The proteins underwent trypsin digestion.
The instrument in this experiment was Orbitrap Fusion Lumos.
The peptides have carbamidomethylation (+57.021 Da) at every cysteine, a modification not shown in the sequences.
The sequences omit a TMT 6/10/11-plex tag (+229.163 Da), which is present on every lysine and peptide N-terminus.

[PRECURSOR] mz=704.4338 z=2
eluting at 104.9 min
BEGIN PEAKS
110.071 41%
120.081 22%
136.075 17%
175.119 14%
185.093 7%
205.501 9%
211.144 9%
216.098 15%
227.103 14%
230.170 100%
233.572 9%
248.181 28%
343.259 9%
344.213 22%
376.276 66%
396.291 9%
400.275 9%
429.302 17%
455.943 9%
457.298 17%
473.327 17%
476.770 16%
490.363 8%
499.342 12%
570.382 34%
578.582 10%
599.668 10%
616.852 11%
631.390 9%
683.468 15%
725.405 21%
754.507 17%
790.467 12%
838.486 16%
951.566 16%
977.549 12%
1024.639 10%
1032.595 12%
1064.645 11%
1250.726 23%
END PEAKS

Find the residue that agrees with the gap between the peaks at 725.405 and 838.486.
For a gap of 113.081, the match is leucine or isoleucine (L/I), with residue mass 113.084.

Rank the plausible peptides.
NILLAYDK [99%]

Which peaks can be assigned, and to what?
ion	m/z
cleaved tag	230.170
y1	376.276
b3	570.382
b1	344.213
y4	725.405
a2	429.302
immonium Y	136.075
b5	754.507
b2	457.298
y5	838.486
y6	951.566
b4	683.468
b7	1032.595
y7	1064.645

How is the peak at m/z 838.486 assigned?
You are looking at y5 at m/z 838.486, which corresponds to the last 5 residues (LAYDK), charge 1+.

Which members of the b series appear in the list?
b1, b2, b3, b4, b5 and b7.